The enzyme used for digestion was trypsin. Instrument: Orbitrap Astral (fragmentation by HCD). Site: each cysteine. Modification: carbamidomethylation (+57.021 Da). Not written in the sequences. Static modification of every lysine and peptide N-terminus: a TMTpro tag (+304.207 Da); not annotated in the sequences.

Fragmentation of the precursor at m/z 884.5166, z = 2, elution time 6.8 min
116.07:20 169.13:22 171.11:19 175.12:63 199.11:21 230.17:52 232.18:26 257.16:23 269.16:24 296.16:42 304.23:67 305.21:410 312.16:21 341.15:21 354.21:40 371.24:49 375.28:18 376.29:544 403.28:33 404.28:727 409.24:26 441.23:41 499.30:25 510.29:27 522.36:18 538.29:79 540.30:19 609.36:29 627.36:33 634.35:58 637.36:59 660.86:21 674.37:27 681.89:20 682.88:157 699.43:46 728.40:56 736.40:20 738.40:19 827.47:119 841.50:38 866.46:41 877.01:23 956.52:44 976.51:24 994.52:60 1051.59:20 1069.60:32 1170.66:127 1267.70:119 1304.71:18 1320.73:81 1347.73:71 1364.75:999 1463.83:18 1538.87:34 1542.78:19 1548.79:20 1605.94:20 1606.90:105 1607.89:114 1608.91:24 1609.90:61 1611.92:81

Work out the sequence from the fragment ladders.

For precursor m/z 884.5166 and charge 2+: neutral mass 1767.019 Da.

From the C-terminus, the y series, with water plus one proton (19.018) as its origin:
y1 175.12: +156.10 = R
y3 371.24: +196.12 = a gap, perhaps P + V
y4 499.30: +128.06 = Q
y5 627.36: +128.06 = Q
y6 728.40: +101.04 = T
y7 827.47: +99.07 = V
y8 956.52: +129.05 = E
y9 1069.60: +113.08 = L/I
y10 1170.66: +101.06 = T
y11 1267.70: +97.04 = P
y12 1364.75: +97.05 = P
MH+ - last y ion: 403.28 = V with the terminal +304.21

Start at 1.007 (a proton) and follow the b series from the N-terminus:
b1 404.28: +403.27 = V with the terminal +304.21
b 699.43: +295.15 = a stretch that the mass alone does not identify

These singly charged ions give only part of the sequence: VPPTLEVTQQ<196.12>R. L stands for leucine or isoleucine, which have the same mass.

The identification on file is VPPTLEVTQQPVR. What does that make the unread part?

PV weighs 196.121, for the gap of 196.12.
Peptide mass: 1767.022 Da (calculated).

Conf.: firm, 99%
Annotation:
y1 175.12
y3 371.24
y4 499.30
y5 627.36
y6 728.40
y7 827.47
y8 956.52
y9 1069.60
y10 1170.66
y11 1267.70
y11^2 634.35
y12 1364.75
y12^2 682.88
b1 404.28
b4 699.43
y2-NH3 257.16
y3-NH3 354.21
y9-H2O 1051.59
y12-NH3 1347.73
y12-NH3^2 674.37
a1 376.29
int(PT-CO) 171.11
int(PT) 199.11
int(PPT) 296.16
int(PPTL) 409.24
int(PTLE) 441.23
int(PPTLE) 538.29
int(PTLEV) 540.30
int(PPTLEV) 637.36
whole tag 305.21